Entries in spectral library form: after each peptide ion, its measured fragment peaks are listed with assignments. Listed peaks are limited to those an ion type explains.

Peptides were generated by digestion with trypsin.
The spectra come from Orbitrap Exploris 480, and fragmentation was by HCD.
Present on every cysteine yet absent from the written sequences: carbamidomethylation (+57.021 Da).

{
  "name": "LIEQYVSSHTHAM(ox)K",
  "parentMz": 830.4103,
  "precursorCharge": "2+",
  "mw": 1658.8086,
  "msms": [[294.146, 34, "y2"], [484.275, 28, "b4"], [502.239, 30, "y4"], [603.288, 22, "y5"], [644.283, 25, "y11-NH3++"], [647.333, 29, "b5"], [652.808, 29, "y11++"], [683.833, 20, "b12++"], [685.320, 22, "y12-CH4SO++"], [685.821, 26, "y12-CH4SO++ M+1"], [708.316, 38, "y12-H2O++"], [717.328, 78, "y12++"], [740.345, 17, "y6"], [773.853, 19, "y13++"], [798.411, 100, "parent-CH4SO++"], [821.399, 38, "parent-H2O++"], [850.411, 22, "y8-CH4SO"], [914.412, 97, "y8"], [949.485, 26, "y9-CH4SO"], [1013.478, 57, "y9"], [1176.546, 66, "y10"], [1433.643, 29, "y12"]]
}
Estimated probability: 99%

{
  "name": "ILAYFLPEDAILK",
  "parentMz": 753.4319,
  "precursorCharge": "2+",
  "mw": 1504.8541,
  "msms": [[260.197, 6, "y2"], [298.214, 43, "b3"], [342.131, 9, "PED internal"], [382.178, 18, "AYF internal"], [413.165, 8, "PEDA internal"], [444.322, 11, "y4"], [495.262, 18, "LAYF internal"], [526.253, 8, "PEDAI internal"], [580.348, 9, "a5"], [608.343, 8, "b5"], [785.442, 100, "y7"], [898.521, 39, "y8"], [1045.592, 40, "y9"], [1208.648, 25, "y10"], [1279.692, 39, "y11"], [1280.702, 42, "y11 M+1"]]
}
Estimated probability: 99%

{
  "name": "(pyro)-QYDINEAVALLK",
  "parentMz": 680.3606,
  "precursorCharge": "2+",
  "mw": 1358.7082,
  "msms": [[260.199, 25, "y2"], [275.102, 21, "b2"], [390.133, 34, "b3"], [444.320, 39, "y4"], [543.389, 28, "y5"], [614.435, 23, "y6"], [743.472, 39, "y7"], [746.309, 25, "b6"], [857.513, 100, "y8"]]
}
Estimated probability: 99%

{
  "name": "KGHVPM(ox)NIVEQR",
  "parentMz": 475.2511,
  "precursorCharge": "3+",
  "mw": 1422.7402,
  "msms": [[303.175, 52, "y2"], [390.694, 22, "b7++"], [422.250, 25, "b4"], [432.215, 35, "y3"], [453.229, 24, "y7++"], [469.248, 27, "parent-H2O+++"], [469.571, 34, "parent-NH3+++"], [488.251, 33, "b9-NH3++"], [501.756, 23, "y8++"], [531.289, 100, "y4"], [644.367, 18, "y5"], [758.411, 27, "y6"], [780.385, 23, "b7"]]
}
Estimated probability: 90%

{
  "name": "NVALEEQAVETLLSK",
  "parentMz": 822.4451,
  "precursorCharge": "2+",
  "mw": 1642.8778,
  "msms": [[285.156, 100, "b3"], [299.171, 17, "QAV internal"], [347.226, 16, "y3"], [398.239, 25, "b4"], [561.359, 16, "y5"], [690.400, 33, "y6"], [789.469, 18, "y7"], [860.509, 33, "y8"], [988.573, 34, "y9"], [1117.605, 52, "y10"], [1246.654, 80, "y11"], [1359.751, 32, "y12"], [1430.765, 55, "y13"]]
}
Estimated probability: 99%